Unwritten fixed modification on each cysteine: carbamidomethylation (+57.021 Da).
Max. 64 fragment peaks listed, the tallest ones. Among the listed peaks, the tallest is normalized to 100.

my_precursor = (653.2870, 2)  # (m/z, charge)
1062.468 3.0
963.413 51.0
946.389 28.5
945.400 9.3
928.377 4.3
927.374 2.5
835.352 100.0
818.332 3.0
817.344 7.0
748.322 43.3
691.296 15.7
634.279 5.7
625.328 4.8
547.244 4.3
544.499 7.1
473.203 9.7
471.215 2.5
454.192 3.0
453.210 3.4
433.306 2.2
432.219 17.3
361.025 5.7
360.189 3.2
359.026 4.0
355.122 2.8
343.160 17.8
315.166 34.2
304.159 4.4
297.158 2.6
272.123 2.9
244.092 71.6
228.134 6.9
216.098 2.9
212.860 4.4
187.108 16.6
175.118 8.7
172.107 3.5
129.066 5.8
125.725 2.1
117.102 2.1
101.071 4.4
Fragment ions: 175.118 y1; 304.159 y2; 432.219 y3; 547.244 y4; 634.279 y5; 691.296 y6; 748.322 y7; 835.352 y8; 963.413 y9; 1062.468 y10; 129.066 b2; 244.092 b3; 343.160 b4; 471.215 b5; 817.344 y8-H2O; 818.332 y8-NH3; 945.400 y9-H2O; 946.389 y9-NH3; 473.203 y9-H2O++; 453.210 b5-H2O; 454.192 b5-NH3; 101.071 a2; 216.098 a3; 315.166 a4; 228.134 int. VQ; 272.123 int. GDV
Top candidate: AGDVQSGGSDQER [99%]
Theoretical neutral mass: 1304.5593 Da
Precursor mass error: +0.1 ppm
Matched intensity: 87%
Source protein: Ryanodine receptor 1 (Ryr1, E9PZQ0)
Location: 3482-3494
Protein's organism: Mus musculus

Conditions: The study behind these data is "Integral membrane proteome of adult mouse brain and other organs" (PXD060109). The biological material was derived from Mus musculus. The sample: genotype: wild type; material: skeletal muscle; extract: integral membrane fraction (carbonate-extracted); time: adult. Enzyme: trypsin.